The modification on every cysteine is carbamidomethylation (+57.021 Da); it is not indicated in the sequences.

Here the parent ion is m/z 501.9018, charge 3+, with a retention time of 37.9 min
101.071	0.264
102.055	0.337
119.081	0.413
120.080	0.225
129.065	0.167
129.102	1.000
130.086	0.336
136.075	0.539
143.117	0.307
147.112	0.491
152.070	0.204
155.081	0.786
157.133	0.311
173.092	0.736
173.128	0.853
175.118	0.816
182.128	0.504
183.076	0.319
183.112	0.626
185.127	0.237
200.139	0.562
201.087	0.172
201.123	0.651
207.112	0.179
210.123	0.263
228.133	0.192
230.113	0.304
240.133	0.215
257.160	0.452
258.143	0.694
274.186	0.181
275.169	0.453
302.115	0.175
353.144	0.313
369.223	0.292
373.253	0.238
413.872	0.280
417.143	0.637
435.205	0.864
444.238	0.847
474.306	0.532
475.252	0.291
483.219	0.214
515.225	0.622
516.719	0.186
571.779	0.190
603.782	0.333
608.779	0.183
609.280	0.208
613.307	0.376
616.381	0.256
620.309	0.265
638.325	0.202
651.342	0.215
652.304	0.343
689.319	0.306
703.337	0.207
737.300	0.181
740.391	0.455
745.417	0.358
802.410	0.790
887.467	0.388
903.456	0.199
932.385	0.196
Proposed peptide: EAPGM[Oxidation]DPFRPDQK
Est. probability: 90%
Modified residues: oxidation on M5
Formula: C64H98N18O22S
Explained intensity: 40%
Neutral mass: 1502.684 Da
Order not shown by the fragments: E1-A2, G4-D6, P7-D11
Fragment ions:
imm Q: 101.071
a1: 102.055
imm F: 120.080
y1-H2O: 129.102
y1-NH3: 130.086
y1: 147.112
a2: 173.092
b2-H2O: 183.076
b2: 201.087
y2-H2O: 257.160
y2-NH3: 258.143
y2: 275.169
internal PGM[Oxidation]: 302.115
internal PGM[Oxidation]D: 417.143
y11³⁺: 435.205
y7²⁺: 444.238
y10-CH4SO²⁺: 571.779
y10²⁺: 603.782
internal PFRPD: 613.307
y11-CH4SO²⁺: 620.309
y11²⁺: 652.304
y7: 887.467

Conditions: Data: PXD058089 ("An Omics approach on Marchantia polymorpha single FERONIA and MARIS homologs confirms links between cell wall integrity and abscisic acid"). The sample was sourced from Marchantia polymorpha. Sample details: run type: fraction series; material: thallus with rhizoids; pooled conditions: Tak-1, Tak-2, Mpfer-1, Mpmri-1; extract: strong cation exchange fractionation; fraction: SCX fraction 6. Protease used: trypsin. How were the spectra acquired? On Q Exactive Plus, using HCD.